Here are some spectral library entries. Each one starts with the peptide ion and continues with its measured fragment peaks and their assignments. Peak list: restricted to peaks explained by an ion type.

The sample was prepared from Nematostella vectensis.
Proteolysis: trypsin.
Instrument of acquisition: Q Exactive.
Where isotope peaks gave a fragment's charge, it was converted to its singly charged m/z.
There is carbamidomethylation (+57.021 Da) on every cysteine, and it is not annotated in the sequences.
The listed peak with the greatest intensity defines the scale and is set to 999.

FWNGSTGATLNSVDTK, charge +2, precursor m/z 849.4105
120.0809 927 imm F
129.1019 446 y(1)-H2O
147.1126 213 y(1)
159.0917 307 imm W
200.1389 465 internal LN-CO
228.1331 100 internal LN
248.1606 444 y(2)
301.1282 108 internal WN
306.1593 999 a(2)
334.1547 939 b(2)
363.1863 306 y(3)
448.1976 104 b(3)
462.2559 110 y(4)
505.2167 108 b(4)
549.2881 204 y(5)
663.3326 283 y(6)
776.4078 204 y(7)
877.4584 407 y(8)
948.4959 238 y(9)
1005.5162 830 y(10)
1106.5645 624 y(11)
1193.6027 260 y(12)
1250.6127 663 y(13)
1347.6404 94 y(14)-NH3
1364.6605 809 y(14)
Confidence: confident